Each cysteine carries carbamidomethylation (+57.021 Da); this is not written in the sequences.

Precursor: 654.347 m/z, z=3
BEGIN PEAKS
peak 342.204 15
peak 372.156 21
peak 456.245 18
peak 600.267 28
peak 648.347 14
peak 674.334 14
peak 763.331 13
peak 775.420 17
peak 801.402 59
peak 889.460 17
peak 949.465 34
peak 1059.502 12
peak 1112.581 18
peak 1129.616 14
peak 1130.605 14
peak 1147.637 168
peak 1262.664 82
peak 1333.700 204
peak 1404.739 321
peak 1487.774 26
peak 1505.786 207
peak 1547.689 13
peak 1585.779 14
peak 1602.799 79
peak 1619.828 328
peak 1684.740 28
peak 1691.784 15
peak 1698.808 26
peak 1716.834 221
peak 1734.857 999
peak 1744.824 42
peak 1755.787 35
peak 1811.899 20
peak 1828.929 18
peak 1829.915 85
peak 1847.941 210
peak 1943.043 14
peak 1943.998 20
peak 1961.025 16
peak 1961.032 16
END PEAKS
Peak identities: 1147.637 y9, 1262.664 y10 +D, 1333.700 y11 +A, 1404.739 y12 +A, 1505.786 y13 +T, 1619.828 y14 +N, 1734.857 y15 +D, 1847.941 y16 +L, 342.204 b3 +LLD, 456.245 b4 +N, 775.420 y6-17, 889.460 y7-17, 1129.616 y9-18, 1130.605 y9-17, 1487.774 y13-18, 1602.799 y14-17, 1716.834 y15-18, 1829.915 y16-18, 648.347 prec-18^3, 1961.025 prec
What it could be: {"LLDNTAADQLNFSNLRR": "99%"}
Modifications: none | Molecular formula: C83H137N27O28 | Calculated monoisotopic mass: 1960.0126 Da | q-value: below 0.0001 | From protein: T9SS C-terminal target domain-containing protein (D1632_04700, A0A3M7LCL1) | Observed mass: 1960.019 Da

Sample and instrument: The material is from Chryseobacterium nematophagum. The proteins were cleaved with trypsin. What were the spectra measured on? timsTOF HT.